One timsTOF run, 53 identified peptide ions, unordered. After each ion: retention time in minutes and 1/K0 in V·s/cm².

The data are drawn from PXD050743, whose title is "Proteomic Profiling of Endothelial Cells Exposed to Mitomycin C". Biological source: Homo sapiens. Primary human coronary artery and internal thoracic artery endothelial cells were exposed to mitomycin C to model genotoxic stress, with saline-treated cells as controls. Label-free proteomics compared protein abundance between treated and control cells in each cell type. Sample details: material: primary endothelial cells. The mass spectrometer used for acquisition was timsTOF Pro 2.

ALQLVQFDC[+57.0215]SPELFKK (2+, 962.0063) RT 47.7 min; 1/K0 = 1.219
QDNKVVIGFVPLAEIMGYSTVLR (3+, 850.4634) RT 62.6 min; 1/K0 = 1.158
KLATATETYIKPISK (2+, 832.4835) RT 17.7 min; 1/K0 = 1.107
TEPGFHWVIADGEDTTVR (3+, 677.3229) RT 38.9 min; 1/K0 = 0.890
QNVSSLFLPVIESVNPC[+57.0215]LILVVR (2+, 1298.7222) RT 64.1 min; 1/K0 = 1.391
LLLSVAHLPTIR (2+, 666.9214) RT 45.6 min; 1/K0 = 1.043
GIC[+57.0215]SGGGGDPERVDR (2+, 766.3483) RT 8.6 min; 1/K0 = 1.029
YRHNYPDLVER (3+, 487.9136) RT 12.6 min; 1/K0 = 0.787
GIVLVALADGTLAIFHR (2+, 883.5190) RT 62.1 min; 1/K0 = 1.219
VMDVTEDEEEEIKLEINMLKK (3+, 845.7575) RT 48.5 min; 1/K0 = 1.087
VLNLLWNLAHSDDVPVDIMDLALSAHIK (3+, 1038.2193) RT 63.5 min; 1/K0 = 1.282
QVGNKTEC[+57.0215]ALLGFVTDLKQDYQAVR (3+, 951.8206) RT 55.5 min; 1/K0 = 1.193
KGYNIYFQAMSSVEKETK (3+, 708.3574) RT 35.0 min; 1/K0 = 0.970
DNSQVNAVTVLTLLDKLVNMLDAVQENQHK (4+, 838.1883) RT 64.2 min; 1/K0 = 1.040
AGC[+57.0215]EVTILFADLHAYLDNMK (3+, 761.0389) RT 62.1 min; 1/K0 = 1.006
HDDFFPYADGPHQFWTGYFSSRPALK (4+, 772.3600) RT 51.0 min; 1/K0 = 1.007
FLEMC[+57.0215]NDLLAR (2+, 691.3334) RT 42.5 min; 1/K0 = 0.995
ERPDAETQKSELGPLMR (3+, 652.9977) RT 18.8 min; 1/K0 = 0.900
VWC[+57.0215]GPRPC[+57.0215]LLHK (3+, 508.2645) RT 20.4 min; 1/K0 = 0.763
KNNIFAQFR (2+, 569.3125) RT 22.7 min; 1/K0 = 0.892
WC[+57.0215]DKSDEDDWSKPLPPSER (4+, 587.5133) RT 20.7 min; 1/K0 = 0.876
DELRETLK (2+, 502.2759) RT 11.3 min; 1/K0 = 0.867
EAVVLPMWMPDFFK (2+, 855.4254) RT 63.1 min; 1/K0 = 1.097
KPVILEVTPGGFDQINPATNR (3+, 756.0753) RT 43.1 min; 1/K0 = 0.916
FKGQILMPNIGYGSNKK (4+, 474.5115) RT 29.0 min; 1/K0 = 0.831
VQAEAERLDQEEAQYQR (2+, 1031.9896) RT 14.9 min; 1/K0 = 1.190
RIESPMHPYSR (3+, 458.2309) RT 10.4 min; 1/K0 = 0.840
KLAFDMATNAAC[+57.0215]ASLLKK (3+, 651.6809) RT 35.2 min; 1/K0 = 0.932
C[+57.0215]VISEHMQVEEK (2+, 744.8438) RT 15.3 min; 1/K0 = 1.038
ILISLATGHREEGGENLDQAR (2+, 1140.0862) RT 25.0 min; 1/K0 = 1.310
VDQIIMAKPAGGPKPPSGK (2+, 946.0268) RT 17.0 min; 1/K0 = 1.172
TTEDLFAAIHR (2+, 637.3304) RT 31.7 min; 1/K0 = 0.983
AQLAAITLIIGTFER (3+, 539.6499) RT 63.0 min; 1/K0 = 0.880
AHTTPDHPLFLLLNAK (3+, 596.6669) RT 41.7 min; 1/K0 = 0.893
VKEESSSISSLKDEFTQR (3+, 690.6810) RT 23.9 min; 1/K0 = 0.914
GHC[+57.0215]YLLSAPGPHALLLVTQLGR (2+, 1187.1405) RT 52.9 min; 1/K0 = 1.373
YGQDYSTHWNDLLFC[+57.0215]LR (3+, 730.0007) RT 54.0 min; 1/K0 = 0.896
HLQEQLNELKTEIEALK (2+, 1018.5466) RT 47.3 min; 1/K0 = 1.294
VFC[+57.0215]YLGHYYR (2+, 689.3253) RT 25.2 min; 1/K0 = 1.017
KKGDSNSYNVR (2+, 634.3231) RT 5.6 min; 1/K0 = 0.919
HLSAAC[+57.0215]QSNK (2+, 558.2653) RT 5.1 min; 1/K0 = 0.860
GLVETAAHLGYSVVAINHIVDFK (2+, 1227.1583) RT 58.4 min; 1/K0 = 1.479
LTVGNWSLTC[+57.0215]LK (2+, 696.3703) RT 47.2 min; 1/K0 = 1.003
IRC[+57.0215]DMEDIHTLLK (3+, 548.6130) RT 28.6 min; 1/K0 = 0.849
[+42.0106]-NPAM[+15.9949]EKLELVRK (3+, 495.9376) RT 31.6 min; 1/K0 = 0.771
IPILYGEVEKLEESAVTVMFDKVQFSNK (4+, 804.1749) RT 62.7 min; 1/K0 = 1.024
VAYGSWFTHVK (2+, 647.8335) RT 29.4 min; 1/K0 = 0.997
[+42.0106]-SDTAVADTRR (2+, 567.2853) RT 8.5 min; 1/K0 = 0.931
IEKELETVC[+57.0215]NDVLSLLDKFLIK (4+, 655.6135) RT 64.1 min; 1/K0 = 0.934
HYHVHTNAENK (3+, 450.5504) RT 3.0 min; 1/K0 = 0.754
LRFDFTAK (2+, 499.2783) RT 25.0 min; 1/K0 = 0.872
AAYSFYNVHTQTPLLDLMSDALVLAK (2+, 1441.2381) RT 63.2 min; 1/K0 = 1.502
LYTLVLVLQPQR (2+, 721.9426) RT 54.3 min; 1/K0 = 1.089